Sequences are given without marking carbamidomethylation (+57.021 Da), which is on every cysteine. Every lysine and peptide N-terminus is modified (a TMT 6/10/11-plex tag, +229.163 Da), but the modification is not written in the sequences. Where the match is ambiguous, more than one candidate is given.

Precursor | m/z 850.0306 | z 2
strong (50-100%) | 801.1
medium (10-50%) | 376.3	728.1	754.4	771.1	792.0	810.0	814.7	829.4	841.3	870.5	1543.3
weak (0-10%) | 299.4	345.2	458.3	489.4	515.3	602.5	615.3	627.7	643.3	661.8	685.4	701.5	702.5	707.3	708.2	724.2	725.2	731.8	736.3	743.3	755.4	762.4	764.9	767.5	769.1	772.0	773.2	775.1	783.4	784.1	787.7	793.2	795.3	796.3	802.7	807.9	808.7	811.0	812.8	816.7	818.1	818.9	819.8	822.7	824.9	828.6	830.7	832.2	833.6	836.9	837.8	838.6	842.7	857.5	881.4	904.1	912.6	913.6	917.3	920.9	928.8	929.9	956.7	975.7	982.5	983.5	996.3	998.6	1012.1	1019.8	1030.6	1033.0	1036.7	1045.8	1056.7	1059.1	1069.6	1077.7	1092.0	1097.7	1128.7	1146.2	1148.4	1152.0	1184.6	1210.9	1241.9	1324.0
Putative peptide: DLGQQVQVLLK 0.99
Modified residues: only the fixed ones; Molecular formula: C71[13C]8H137N17[15N]2O21; Theoretical neutral mass: 1698.0446 Da; Mass error: +1.2 ppm; Intensity explained: 24%; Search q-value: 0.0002; Species: Paratrimastix pyriformis; Neutral mass: 1698.047 Da; Residues the ladder does not order: Q5-V6
Peak identities: 345.2: b1, 376.3: y1, 458.3: b2, 489.4: y2, 515.3: b3, 602.5: y3, 643.3: b4, 701.5: y4, 754.4: b5-NH3, 755.4: b5-NH3 M+1, 841.3: p-H2O 2+, 870.5: b6, 998.6: b7, 1056.7: y7, 1097.7: b8, 1210.9: b9, 1241.9: y9, 1324.0: b10

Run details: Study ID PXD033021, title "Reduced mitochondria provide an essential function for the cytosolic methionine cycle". organism=Paratrimastix pyriformis. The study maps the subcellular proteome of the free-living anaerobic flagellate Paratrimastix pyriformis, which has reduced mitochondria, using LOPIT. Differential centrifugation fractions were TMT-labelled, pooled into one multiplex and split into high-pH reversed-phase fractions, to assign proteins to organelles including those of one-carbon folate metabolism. The proteins were cleaved with trypsin. Peptides were fragmented with CID and the spectra were recorded on Orbitrap Fusion. Fragment masses are of low resolution, good to about 0.5 m/z.